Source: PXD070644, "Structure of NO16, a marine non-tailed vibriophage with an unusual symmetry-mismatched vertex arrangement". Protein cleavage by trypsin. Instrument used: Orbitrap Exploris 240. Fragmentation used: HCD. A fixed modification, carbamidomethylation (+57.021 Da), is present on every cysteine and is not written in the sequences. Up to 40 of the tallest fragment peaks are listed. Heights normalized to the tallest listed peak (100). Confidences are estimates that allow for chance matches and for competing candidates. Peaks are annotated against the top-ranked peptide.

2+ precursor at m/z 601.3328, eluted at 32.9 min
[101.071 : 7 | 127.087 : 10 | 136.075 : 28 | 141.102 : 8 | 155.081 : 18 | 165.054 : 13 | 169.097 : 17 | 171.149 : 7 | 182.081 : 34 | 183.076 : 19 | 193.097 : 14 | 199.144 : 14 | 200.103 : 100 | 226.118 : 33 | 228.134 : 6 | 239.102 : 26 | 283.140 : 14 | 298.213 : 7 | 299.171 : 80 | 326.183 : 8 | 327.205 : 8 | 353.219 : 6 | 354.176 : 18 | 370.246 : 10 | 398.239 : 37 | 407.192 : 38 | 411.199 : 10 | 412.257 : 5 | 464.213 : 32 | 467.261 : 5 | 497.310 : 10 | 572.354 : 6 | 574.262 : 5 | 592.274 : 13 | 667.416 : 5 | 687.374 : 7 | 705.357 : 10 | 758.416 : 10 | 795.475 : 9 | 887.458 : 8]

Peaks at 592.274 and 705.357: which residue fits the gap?
Between the peaks lies a gap of 113.083, matching leucine or isoleucine (L/I), for which the residue mass is 113.084.

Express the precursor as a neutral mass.
The m/z less the proton mass (1.00728), all multiplied by 2, is 1200.651 Da.

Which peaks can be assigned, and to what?
y1 (182.081), y2 (239.102), y4 (407.192), y5 (464.213), y7 (592.274), y8 (705.357), b2 (200.103), b3 (299.171), b4 (398.239), b5 (497.310), b7 (667.416), b9 (795.475), b2-NH3 (183.076), a4 (370.246), int. GP-CO (127.087), int. PA-CO (141.102), int. GP (155.081), int. PA (169.097), int. VV-CO (171.149), int. VV (199.144), int. AGP (226.118), int. QV (228.134), int. GAGP (283.140), int. VVV (298.213), int. QVV (327.205), imm. Q (101.071), imm. Y (136.075)

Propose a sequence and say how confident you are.
AQVVVLGAGPAGY
Probability correct: 99%

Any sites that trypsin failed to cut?
Missed cleavages: none.

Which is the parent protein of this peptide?
Dihydrolipoyl dehydrogenase (lpdA, A0A191W1L6, Vibrio anguillarum), residues 7 to 19.

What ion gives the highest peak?
For m/z 200.103, the assignment is b2: the first 2 residues (AQ), charge 1+.